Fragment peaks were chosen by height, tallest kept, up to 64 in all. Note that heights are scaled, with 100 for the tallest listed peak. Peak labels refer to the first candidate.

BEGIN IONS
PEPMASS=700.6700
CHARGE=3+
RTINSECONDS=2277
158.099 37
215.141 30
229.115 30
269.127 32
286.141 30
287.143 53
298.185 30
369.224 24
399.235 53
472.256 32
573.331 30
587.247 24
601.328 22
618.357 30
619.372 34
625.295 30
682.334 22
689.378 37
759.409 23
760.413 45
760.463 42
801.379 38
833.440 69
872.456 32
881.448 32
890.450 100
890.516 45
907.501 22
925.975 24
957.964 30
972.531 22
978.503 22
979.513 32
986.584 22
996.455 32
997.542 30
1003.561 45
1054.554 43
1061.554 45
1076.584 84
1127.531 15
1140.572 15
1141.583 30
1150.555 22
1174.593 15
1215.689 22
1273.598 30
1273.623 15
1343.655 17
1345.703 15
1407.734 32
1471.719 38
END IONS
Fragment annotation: 158.099 is a2, 269.127 is b3-H2O, 287.143 is b3, 601.328 is y5-NH3, 618.357 is y5, 689.378 is y6, 760.413 is y7, 890.450 is y8-NH3, 907.501 is y8, 925.975 is y17-CH4SO 2+, 957.964 is y17 2+, 978.503 is y9, 1061.554 is y10-CH4SO, 1343.655 is y12, 1407.734 is y13-CH4SO, 1471.719 is y13
Match: NATNVEQAFM(ox)AM(ox)AASIKDR
Chance of being right: 99%
Chemical formula: C86H142N26O31S2 | Error: +5.0 ppm | Bonds covered: 9 of 18 | Protein match: Ypt homolog4 (ZEAMMB73_Zm00001d017456, A0A1D6HEW8) | Neutral mass: 2098.988 Da | Order not fixed by the main ion series: N1-A2, N4-E6, A8-M10, S15-R19

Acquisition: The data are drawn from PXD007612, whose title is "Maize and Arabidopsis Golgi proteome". Organisms in this study: Arabidopsis thaliana and Zea mays. Digestion enzyme: trypsin. Instrument for these spectra: TripleTOF 5600.